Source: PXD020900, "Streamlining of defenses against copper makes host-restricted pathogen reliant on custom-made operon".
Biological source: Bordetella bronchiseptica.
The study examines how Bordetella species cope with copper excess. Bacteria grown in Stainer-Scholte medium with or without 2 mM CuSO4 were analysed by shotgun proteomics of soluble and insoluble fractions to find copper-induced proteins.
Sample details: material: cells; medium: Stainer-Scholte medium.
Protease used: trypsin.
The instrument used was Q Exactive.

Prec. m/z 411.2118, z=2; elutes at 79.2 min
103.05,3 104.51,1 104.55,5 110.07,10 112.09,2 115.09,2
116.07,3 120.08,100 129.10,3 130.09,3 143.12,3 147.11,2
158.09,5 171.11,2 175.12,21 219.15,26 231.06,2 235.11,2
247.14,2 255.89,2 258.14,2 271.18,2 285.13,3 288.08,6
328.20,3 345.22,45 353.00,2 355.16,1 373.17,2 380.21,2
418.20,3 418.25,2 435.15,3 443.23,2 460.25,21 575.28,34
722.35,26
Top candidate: VFDDGIR
Posterior probability: 99%
Modified residues: none
Chemical formula: C36H56N10O12
Share of listed intensity explained: 85%
Cleavages seen: 5 of 6
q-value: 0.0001
Protein match: Hydantoinase B/oxoprolinase (L490_2794, A0ABR4RJK1)
Protein positions: 151-157
Taxon: Bordetella bronchiseptica
Precursor neutral mass: 820.409 Da
Order not shown by the fragments: G5-I6
Fragment annotation: 112.09 -> Imm-R-NH3 | 120.08 -> Imm-F | 143.12 -> GI-CO internal | 158.09 -> y1-NH3 | 171.11 -> GI internal | 175.12 -> y1 | 219.15 -> a2 | 231.06 -> DD internal | 247.14 -> b2 | 271.18 -> y2-NH3 | 288.08 -> DDG internal | 328.20 -> y3-NH3 | 345.22 -> y3 | 435.15 -> FDDG internal | 443.23 -> y4-NH3 | 460.25 -> y4 | 575.28 -> y5 | 722.35 -> y6